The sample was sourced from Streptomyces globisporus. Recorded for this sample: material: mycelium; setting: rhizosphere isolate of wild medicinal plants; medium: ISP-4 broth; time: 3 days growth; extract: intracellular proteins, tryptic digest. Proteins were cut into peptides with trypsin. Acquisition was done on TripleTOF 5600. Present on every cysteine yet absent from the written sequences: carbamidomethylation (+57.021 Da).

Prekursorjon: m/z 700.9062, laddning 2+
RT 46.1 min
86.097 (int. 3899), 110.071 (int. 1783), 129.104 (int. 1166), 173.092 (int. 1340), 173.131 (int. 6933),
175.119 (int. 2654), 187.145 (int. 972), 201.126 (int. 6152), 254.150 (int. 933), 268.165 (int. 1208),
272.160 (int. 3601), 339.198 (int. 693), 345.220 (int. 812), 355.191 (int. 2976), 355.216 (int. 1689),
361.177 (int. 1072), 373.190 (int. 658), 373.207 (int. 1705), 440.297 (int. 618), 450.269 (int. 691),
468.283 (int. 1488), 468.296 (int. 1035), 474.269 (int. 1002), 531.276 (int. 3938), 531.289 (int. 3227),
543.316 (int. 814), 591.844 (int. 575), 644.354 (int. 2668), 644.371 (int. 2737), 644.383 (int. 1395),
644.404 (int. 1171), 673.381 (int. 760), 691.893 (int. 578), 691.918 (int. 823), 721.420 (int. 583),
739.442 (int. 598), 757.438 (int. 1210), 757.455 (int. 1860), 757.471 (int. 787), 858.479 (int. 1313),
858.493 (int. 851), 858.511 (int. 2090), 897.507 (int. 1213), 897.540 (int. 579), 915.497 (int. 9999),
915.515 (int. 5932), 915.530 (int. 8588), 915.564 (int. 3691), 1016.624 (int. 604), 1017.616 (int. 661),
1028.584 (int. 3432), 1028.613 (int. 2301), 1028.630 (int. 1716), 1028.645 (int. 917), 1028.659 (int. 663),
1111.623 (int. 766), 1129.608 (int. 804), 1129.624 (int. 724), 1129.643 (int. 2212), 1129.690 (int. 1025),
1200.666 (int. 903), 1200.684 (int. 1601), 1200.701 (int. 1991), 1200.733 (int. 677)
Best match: SLATLGTLLGLADR, probability 0.99
Calculated monoisotopic mass: 1399.8035 Da
Explained intensity: 54%
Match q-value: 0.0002
Source protein: 5-methyltetrahydropteroyltriglutamate--homocysteine methyltransferase (metE, A0ABN8VG45)
Residues: 315-328
Species: Streptomyces globisporus
Precursor neutral mass: 1399.798 Da
Order not shown by the fragments: S1-L2, A12-D13
Labelled peaks: 915.530: y9; 173.131: a2; 201.126: b2; 86.097: immonium L/I; 272.160: b3; 531.289: y5; 355.191: b4-H2O; 644.371: y6; 644.354: b7; 175.119: y1; 1028.613: y10; 1129.643: y11; 858.511: y8; 1200.701: y12; 757.455: y7; 373.207: b4; 468.283: b5-H2O; 173.092: internal AT; 897.507: y9-H2O; 757.438: b8; 361.177: y3; 474.269: y4; 254.150: b3-H2O; 543.316: b6; 739.442: b8-H2O; 691.893: precursor-H2O++; 591.844: y12-H2O++